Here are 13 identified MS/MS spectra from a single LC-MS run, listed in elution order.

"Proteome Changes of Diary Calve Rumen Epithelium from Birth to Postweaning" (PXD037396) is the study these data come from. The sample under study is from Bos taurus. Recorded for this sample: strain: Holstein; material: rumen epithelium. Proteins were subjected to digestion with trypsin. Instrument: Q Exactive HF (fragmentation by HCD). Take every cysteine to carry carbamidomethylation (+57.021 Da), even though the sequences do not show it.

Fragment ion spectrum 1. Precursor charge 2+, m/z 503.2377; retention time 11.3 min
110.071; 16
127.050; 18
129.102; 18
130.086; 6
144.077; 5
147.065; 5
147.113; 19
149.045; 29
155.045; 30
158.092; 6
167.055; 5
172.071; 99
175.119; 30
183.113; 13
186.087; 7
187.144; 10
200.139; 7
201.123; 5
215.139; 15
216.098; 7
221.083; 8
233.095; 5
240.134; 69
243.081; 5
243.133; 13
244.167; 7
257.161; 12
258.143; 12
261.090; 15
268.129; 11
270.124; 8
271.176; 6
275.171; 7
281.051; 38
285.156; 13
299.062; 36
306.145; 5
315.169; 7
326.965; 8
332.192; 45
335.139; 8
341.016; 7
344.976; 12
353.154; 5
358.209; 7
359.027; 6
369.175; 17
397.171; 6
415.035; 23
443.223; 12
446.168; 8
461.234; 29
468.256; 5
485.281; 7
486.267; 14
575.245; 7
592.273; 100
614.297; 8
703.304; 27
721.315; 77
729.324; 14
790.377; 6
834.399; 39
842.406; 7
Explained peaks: 147.113 [y1], 275.171 [y2], 332.192 [y3], 461.234 [y4], 592.273 [y5], 721.315 [y6], 834.399 [y7], 172.071 [b2], 285.156 [b3], 129.102 [y1-H2O], 130.086 [y1-NH3], 258.143 [y2-NH3], 315.169 [y3-NH3], 443.223 [y4-H2O], 575.245 [y5-NH3], 703.304 [y6-H2O], 155.045 [b2-NH3], 268.129 [b3-NH3], 397.171 [b4-NH3], 144.077 [a2], 257.161 [a3], 158.092 [GQ-CO internal], 186.087 [GQ internal], 215.139 [LE-CO internal], 233.095 [EM-CO internal], 243.081 [EM-H2O internal], 243.133 [LE internal], 261.090 [EM internal], 446.168 [MEGQ internal]
What it could be:
  GNLEMEGQK (0.99)

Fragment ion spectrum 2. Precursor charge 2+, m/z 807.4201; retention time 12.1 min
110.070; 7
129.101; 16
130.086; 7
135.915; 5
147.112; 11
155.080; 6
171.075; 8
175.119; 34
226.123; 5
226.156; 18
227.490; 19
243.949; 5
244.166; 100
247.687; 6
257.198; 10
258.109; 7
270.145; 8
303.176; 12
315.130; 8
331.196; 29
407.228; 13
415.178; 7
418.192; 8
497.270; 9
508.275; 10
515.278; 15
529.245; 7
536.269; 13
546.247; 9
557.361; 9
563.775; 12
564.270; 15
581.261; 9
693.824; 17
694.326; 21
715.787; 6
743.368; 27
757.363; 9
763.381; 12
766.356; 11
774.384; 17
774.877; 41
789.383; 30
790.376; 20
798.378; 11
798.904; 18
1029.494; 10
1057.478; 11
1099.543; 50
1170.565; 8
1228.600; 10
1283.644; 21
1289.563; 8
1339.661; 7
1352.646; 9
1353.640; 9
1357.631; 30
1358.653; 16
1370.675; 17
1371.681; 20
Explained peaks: 147.112 [y1], 244.166 [y2], 331.196 [y3], 557.361 [y5], 1099.543 [y10], 1228.600 [y11], 1357.631 [y12], 743.368 [y13 2+], 257.198 [b2], 515.278 [b4], 1057.478 [b9], 529.245 [b9 2+], 1170.565 [b10], 1283.644 [b11], 1370.675 [b12], 129.101 [y1-H2O], 130.086 [y1-NH3], 226.156 [y2-H2O], 1339.661 [y12-H2O], 497.270 [b4-H2O], 1352.646 [b12-H2O], 1353.640 [b12-NH3], 798.904 [precursor-NH3 2+], 1371.681 [b12 isotope]
What it could be:
  KKEEPSQDDIISPK (0.99)

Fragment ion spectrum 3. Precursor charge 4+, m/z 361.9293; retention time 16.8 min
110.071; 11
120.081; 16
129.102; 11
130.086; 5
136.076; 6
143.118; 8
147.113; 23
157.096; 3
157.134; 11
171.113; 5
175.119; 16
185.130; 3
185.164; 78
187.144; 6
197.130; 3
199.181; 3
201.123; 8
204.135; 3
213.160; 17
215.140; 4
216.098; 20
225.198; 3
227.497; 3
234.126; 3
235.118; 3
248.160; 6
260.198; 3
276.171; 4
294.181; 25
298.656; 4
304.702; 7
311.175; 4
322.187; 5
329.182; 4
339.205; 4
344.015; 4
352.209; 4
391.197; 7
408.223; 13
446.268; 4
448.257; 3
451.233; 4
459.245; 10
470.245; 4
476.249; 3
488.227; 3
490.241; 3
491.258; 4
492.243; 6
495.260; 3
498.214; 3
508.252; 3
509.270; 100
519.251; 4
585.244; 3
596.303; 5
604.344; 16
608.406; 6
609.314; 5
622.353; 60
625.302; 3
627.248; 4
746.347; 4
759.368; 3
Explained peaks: 175.119 [y1], 322.187 [y2], 459.245 [y3], 596.303 [y4], 298.656 [y4 2+], 759.368 [y5], 488.227 [y7 2+], 171.113 [b2], 143.118 [a2], 110.071 [imm. H], 120.081 [imm. F], 136.076 [imm. Y]
What it could be:
  AVIADSEYHHFR (0.90)

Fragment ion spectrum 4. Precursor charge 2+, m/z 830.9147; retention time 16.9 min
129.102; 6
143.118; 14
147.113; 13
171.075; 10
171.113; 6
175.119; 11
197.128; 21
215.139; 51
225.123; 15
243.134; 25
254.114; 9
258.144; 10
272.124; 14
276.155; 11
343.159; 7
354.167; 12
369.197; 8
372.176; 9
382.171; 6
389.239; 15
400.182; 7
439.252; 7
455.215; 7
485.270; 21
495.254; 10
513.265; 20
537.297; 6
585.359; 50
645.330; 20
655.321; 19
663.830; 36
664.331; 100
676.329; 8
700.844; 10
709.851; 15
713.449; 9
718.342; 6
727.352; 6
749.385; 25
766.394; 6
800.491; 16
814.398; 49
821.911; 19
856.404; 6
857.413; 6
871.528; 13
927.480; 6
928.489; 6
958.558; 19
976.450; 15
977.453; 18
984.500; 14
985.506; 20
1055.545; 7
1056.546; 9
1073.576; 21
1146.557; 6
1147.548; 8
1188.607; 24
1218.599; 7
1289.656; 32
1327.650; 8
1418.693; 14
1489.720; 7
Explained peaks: 147.113 [y1], 276.155 [y2], 389.239 [y3], 585.359 [y5], 713.449 [y6], 800.491 [y7], 871.528 [y8], 958.558 [y9], 1073.576 [y10], 537.297 [y10 2+], 1188.607 [y11], 1289.656 [y12], 645.330 [y12 2+], 1418.693 [y13], 709.851 [y13 2+], 766.394 [y14 2+], 243.134 [b2], 372.176 [b3], 129.102 [y1-H2O], 258.144 [y2-H2O], 1056.546 [y10-NH3], 700.844 [y13-H2O 2+], 225.123 [b2-H2O], 354.167 [b3-H2O], 455.215 [b4-H2O], 215.139 [a2], 821.911 [precursor-H2O 2+], 197.128 [PV internal], 439.252 [PVLE internal]
What it could be:
  ELETDDSASKPVLEK (0.99)

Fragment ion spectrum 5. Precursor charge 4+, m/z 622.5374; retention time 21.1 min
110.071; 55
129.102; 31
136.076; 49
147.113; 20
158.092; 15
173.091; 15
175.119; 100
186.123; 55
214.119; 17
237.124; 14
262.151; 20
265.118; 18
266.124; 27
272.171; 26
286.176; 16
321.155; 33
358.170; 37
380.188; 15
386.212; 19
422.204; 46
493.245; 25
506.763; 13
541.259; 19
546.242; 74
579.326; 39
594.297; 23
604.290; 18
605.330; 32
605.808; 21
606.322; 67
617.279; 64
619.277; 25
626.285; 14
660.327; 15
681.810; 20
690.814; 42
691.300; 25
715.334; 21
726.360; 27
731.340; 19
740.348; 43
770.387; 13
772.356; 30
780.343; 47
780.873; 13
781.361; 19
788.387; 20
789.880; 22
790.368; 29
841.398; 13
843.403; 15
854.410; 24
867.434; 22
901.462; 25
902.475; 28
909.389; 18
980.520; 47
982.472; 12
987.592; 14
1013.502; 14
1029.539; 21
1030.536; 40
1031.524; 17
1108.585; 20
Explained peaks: 175.119 [y1], 272.171 [y2], 386.212 [y3], 546.242 [y4], 617.279 [y5], 780.343 [y6], 909.389 [y7], 380.188 [b3], 626.285 [b10 2+], 690.814 [b11 2+], 740.348 [b12 2+], 789.880 [b13 2+], 854.410 [b14 2+], 158.092 [y1-NH3], 982.472 [b8-H2O], 681.810 [b11-H2O 2+], 731.340 [b12-H2O 2+], 780.873 [b13-H2O 2+], 781.361 [b13-NH3 2+], 110.071 [imm. H], 136.076 [imm. Y]
What it could be:
  EIHKEEYAHNEVVEYACNPR (0.99)

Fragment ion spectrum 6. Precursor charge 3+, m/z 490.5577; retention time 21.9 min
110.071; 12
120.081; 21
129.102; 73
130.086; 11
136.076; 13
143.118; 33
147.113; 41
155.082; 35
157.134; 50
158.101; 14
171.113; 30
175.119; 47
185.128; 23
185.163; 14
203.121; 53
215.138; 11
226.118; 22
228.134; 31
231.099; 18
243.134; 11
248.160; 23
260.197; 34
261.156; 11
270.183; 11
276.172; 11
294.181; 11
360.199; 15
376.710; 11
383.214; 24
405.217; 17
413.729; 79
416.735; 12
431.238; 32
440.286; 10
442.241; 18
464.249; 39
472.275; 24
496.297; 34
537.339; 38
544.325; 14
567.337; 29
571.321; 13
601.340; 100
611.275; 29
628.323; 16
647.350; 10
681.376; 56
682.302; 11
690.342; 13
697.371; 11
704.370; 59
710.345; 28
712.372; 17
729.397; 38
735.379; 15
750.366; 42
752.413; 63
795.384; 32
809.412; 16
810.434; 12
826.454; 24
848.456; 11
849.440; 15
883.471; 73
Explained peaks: 147.113 [y1], 464.249 [y4], 690.342 [y6], 129.102 [y1-H2O], 130.086 [y1-NH3], 120.081 [imm. F], 136.076 [imm. Y]
What it could be:
  MDFKEEPEPGYK (0.90)

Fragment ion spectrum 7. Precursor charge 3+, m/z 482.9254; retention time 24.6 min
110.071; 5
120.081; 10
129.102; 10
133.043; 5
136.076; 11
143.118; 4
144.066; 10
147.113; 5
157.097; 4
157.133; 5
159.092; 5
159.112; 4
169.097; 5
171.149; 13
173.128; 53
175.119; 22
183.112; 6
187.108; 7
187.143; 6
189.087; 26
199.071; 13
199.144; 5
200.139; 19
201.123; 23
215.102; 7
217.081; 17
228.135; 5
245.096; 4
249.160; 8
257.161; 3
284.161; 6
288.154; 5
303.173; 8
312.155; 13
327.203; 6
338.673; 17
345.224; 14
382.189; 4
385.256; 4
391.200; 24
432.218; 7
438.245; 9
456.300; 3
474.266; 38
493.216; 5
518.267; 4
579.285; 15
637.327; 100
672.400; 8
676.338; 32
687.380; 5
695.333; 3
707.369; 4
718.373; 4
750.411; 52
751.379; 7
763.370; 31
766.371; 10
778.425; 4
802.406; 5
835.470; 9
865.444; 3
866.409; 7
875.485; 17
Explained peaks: 175.119 [y1], 385.256 [y3], 456.300 [y4], 778.425 [y7], 875.485 [y8], 438.245 [y8 2+], 518.267 [y9 2+], 228.135 [b2], 200.139 [a2], 110.071 [imm. H], 133.043 [imm. C(cam)]
What it could be:
  NLALCPANHAPLR (0.90)

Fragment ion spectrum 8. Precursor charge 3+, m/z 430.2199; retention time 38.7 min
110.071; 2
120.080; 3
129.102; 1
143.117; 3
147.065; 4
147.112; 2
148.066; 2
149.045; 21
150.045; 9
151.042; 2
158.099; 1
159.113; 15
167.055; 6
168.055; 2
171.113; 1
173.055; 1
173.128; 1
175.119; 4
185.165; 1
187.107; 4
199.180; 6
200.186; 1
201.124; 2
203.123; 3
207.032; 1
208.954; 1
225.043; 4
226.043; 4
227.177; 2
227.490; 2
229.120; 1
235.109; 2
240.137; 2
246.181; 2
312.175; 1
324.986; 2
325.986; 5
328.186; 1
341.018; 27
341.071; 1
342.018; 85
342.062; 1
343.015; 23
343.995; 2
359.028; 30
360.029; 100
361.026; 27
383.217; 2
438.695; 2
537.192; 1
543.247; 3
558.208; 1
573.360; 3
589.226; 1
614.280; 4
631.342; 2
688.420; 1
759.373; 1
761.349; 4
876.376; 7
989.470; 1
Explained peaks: 175.119 [y1], 312.175 [y2], 383.217 [y3], 543.247 [y4], 614.280 [y5], 761.349 [y6], 876.376 [y7], 438.695 [y7 2+], 989.470 [y8], 187.107 [b2], 159.113 [a2], 110.071 [imm. H], 120.080 [imm. F]
What it could be:
  SVLLDFACAHR (0.90)

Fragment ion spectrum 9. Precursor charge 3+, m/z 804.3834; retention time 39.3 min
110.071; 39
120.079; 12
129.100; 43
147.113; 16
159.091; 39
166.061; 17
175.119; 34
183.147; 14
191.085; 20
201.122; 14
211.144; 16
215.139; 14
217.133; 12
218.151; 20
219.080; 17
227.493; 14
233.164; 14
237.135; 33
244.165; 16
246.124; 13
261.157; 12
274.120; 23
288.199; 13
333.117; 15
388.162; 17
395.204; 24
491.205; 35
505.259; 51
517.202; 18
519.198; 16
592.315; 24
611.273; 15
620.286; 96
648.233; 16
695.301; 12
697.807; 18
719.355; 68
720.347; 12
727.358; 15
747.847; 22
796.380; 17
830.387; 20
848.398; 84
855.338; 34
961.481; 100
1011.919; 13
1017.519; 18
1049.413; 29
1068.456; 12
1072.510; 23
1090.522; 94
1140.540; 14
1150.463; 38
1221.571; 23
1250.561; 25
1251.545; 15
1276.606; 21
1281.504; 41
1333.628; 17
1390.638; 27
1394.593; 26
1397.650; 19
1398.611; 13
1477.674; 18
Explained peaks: 175.119 [y1], 395.204 [y3], 695.301 [y6], 855.338 [y7], 1049.413 [y9], 1150.463 [y10], 1281.504 [y11], 1394.593 [y12], 697.807 [y12 2+], 1011.919 [y18 2+], 1017.519 [b9], 110.071 [imm. H], 120.079 [imm. F]
What it could be:
  KFLLDGDEVIMTGHCQGDGYR (0.90)

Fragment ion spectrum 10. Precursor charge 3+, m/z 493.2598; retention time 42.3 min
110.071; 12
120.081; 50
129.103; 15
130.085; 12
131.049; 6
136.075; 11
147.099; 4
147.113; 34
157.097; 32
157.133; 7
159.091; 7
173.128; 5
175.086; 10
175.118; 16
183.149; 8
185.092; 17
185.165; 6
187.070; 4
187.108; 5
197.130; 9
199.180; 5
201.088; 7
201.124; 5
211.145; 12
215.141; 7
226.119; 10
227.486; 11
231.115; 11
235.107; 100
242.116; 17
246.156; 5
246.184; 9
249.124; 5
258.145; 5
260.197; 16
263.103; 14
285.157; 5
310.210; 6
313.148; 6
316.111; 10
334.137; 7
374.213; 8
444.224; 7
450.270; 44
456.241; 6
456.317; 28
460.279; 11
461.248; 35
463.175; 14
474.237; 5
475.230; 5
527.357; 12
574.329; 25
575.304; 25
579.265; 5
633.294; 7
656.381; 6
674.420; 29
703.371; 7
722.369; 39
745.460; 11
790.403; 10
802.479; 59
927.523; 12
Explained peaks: 175.118 [y1], 246.156 [y2], 374.213 [y3], 461.248 [y4], 574.329 [y5], 703.371 [y6], 790.403 [y7], 474.237 [b4]
What it could be:
  QLMTLTSELSQAR (0.90)

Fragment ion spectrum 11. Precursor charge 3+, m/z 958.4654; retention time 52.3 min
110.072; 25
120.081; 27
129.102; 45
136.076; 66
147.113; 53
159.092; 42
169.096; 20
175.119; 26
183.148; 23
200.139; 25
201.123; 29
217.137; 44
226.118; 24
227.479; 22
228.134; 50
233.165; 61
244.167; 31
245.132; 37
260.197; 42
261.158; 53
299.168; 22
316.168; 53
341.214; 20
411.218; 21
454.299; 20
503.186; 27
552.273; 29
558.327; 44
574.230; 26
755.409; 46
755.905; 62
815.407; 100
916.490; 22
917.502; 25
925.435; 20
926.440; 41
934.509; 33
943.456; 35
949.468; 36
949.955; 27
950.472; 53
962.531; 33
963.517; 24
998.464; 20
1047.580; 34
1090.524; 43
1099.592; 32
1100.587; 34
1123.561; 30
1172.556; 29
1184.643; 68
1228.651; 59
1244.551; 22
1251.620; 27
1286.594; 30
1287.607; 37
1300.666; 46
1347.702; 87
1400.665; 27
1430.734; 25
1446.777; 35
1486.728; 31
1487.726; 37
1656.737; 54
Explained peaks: 147.113 [y1], 558.327 [y5], 815.407 [y7], 943.456 [y8], 1090.524 [y9], 1300.666 [y11], 261.158 [b2], 998.464 [b8], 1244.551 [b10], 129.102 [y1-H2O], 926.440 [y8-NH3], 233.165 [a2], 110.072 [imm. H], 120.081 [imm. F], 159.092 [imm. W]
What it could be:
  FILDGWHEMDSKNPLFQPCPSLNK (0.85)

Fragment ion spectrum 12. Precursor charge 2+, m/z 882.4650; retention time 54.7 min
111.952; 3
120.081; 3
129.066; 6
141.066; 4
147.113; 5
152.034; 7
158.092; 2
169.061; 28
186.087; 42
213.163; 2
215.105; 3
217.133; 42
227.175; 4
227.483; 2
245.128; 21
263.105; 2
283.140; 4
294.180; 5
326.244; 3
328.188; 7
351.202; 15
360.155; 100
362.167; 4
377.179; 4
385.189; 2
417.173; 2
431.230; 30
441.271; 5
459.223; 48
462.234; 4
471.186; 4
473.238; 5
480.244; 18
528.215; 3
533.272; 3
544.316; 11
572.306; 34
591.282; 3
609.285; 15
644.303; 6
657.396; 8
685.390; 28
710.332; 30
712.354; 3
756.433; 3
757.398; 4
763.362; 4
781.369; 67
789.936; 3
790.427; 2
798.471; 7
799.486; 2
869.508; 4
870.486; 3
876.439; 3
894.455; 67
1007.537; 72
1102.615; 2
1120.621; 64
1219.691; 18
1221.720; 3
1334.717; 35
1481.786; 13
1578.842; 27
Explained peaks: 147.113 [y1], 294.180 [y2], 351.202 [y3], 480.244 [y4], 609.285 [y5], 710.332 [y6], 781.369 [y7], 894.455 [y8], 1007.537 [y9], 1120.621 [y10], 1219.691 [y11], 1334.717 [y12], 1481.786 [y13], 1578.842 [y14], 186.087 [b2], 283.140 [b3], 644.303 [b6], 462.234 [y4-H2O], 591.282 [y5-H2O], 763.362 [y7-H2O], 876.439 [y8-H2O], 1102.615 [y10-H2O], 169.061 [b2-NH3], 158.092 [a2], 217.133 [PF-CO internal], 227.175 [LL internal], 245.128 [PF internal], 326.244 [VLL internal], 328.188 [DVL internal], 360.155 [PFD internal], 362.167 [FDV internal], 441.271 [DVLL internal], 459.223 [PFDV internal], 572.306 [PFDVL internal], 685.390 [PFDVLL internal], 120.081 [imm. F]
What it could be:
  GQPFDVLLIATEEGFK (0.99)

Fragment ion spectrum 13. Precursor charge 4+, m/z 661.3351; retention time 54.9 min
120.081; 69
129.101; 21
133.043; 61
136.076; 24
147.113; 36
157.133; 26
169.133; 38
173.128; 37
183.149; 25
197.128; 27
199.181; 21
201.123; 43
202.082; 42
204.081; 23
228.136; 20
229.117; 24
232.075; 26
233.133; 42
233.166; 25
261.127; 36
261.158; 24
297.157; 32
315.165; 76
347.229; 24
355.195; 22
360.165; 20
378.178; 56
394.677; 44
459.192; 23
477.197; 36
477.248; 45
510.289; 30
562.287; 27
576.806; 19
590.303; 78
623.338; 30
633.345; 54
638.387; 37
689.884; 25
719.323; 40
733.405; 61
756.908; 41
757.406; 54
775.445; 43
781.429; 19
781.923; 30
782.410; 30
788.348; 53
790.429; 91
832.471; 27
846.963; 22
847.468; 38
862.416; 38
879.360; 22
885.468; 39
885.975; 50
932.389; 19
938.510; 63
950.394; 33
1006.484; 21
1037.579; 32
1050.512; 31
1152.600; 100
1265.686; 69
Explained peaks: 147.113 [y1], 347.229 [y3], 510.289 [y4], 638.387 [y5], 775.445 [y6], 938.510 [y7], 1037.579 [y8], 1152.600 [y9], 576.806 [y9 2+], 1265.686 [y10], 633.345 [y10 2+], 689.884 [y11 2+], 733.405 [y12 2+], 790.429 [y13 2+], 846.963 [y14 2+], 261.127 [b2], 477.197 [b4], 719.323 [b6], 879.360 [b7], 950.394 [b8], 129.101 [y1-H2O], 781.429 [y13-H2O 2+], 781.923 [y13-NH3 2+], 197.128 [b2-CH4SO], 459.192 [b4-H2O], 932.389 [b8-H2O], 233.133 [a2], 173.128 [SL-CO internal], 201.123 [SL internal], 202.082 [NS internal], 204.081 [CA-CO internal], 228.136 [IN internal], 229.117 [DL internal], 232.075 [CA internal], 297.157 [INS-H2O internal], 315.165 [INS internal], 133.043 [imm. C(cam)], 136.076 [imm. Y], 847.468 [y14 2+ isotope]
What it could be:
  M[Oxidation]LTDLECAINSLIDVYHKYSLK (0.99)